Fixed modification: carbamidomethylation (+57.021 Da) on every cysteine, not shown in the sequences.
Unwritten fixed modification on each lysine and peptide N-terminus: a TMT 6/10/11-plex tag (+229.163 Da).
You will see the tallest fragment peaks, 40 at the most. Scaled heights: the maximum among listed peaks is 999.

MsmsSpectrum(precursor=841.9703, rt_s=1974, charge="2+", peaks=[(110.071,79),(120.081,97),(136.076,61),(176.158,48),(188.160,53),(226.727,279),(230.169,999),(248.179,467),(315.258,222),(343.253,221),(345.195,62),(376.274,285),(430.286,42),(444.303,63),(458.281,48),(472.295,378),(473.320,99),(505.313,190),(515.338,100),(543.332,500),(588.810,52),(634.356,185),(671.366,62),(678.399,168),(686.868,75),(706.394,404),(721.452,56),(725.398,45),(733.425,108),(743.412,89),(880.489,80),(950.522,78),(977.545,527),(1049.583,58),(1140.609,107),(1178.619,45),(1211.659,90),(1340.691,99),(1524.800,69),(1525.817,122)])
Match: IEAYPFVEEK
ID confidence: near certain
Theoretical neutral mass: 1681.9333 Da | Explained intensity: 73% | Observed mass: 1681.926 Da | Order not shown by the fragments: none
Ion assignments: immonium F (120.081), immonium Y (136.076), tag ion (230.169), a1 (315.258), b1 (343.253), y1 (376.274), a2 (444.303), b2 (472.295), y2 (505.313), a3 (515.338), b3 (543.332), y3 (634.356), a4 (678.399), b4 (706.394), y4 (733.425), y5 (880.489), b6 (950.522), y6 (977.545), b7 (1049.583), y7 (1140.609), b8 (1178.619), y9 (1340.691)

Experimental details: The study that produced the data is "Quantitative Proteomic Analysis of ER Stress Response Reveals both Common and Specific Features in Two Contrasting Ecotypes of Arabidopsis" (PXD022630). Sampled organism(s): Arabidopsis thaliana. Recorded for this sample: material: whole seedlings. The peptides come from proteins digested with trypsin. Which instrument and fragmentation? Q Exactive and HCD.